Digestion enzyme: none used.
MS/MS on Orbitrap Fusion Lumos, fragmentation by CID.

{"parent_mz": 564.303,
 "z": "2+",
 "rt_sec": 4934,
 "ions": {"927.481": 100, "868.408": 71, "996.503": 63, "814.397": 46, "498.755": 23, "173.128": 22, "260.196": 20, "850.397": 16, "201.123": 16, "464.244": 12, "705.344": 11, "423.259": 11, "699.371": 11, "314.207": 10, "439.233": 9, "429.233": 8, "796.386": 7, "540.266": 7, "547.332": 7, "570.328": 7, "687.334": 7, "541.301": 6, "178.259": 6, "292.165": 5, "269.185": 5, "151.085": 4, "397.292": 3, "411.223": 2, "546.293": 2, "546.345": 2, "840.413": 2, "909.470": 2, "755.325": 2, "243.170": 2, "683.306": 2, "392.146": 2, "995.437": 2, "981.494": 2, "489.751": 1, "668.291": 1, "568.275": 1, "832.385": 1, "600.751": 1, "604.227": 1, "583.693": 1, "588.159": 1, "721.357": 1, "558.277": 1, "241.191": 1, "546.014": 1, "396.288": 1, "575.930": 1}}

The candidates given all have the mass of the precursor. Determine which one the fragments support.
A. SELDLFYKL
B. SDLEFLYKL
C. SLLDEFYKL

C. The b and y ion matches total 8 for A, 6 for B and 15 for C.

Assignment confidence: 0.99
Fragment assignments:
927.48,y7
868.41,b7
996.50,b8
814.40,y6
498.76,b8 2+
173.13,a2
260.20,y2
850.40,b7-H2O
201.12,b2
464.24,y7 2+
705.34,b6
423.26,y3
699.37,y5
314.21,b3
439.23,internal-FYK
429.23,b4
796.39,y6-H2O
540.27,b5-H2O
570.33,y4
687.33,b6-H2O
292.17,internal-YK
411.22,b4-H2O
840.41,a7
909.47,y7-H2O
243.17,y2-NH3
392.15,internal-DEF
489.75,b8-H2O 2+
568.28,internal-EFYK
558.28,b5